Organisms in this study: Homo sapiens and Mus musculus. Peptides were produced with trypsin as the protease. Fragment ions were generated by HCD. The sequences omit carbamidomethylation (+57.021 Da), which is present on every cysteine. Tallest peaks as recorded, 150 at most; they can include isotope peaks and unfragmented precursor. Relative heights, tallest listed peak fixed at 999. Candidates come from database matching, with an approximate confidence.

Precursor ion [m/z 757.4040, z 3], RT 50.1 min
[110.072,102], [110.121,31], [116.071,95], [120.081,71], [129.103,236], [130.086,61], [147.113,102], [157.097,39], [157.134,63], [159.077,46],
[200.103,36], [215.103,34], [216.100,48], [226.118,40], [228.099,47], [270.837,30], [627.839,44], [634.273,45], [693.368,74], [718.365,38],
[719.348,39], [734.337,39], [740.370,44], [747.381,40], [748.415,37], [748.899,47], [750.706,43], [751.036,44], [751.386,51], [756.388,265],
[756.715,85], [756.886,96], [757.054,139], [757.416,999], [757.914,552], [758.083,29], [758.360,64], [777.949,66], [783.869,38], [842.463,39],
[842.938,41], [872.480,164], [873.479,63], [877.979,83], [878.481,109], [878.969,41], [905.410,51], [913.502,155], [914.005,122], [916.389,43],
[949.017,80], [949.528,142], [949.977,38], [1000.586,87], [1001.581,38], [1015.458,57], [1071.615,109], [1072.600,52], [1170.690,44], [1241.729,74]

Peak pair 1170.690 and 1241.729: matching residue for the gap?
The gap equals 71.039 and corresponds to alanine (A), which has a residue mass of 71.037.

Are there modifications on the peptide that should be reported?
Modifications to report: none.

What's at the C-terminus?
Arginine (R).

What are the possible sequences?
ASSQAAAEVDVAVAKPDLTSALR (confidence 99%)

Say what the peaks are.
872.480	y(8)
1000.586	y(9)
1071.615	y(10)
1170.690	y(11)
1241.729	y(12)
777.949	y(15)^2
842.463	y(16)^2
877.979	y(17)^2
913.502	y(18)^2
949.017	y(19)^2
159.077	b(2)
228.099	b(3)-H2O
751.386	p-H2O^3
873.479	y(8) isotope
878.481	y(17)^2 isotope
914.005	y(18)^2 isotope
1001.581	y(9) isotope

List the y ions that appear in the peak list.
y8, y9, y10, y11, y12, y15, y16, y17, y18 and y19.

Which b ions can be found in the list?
b2.

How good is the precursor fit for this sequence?
Computed m/z 757.4044, giving -0.5 ppm error.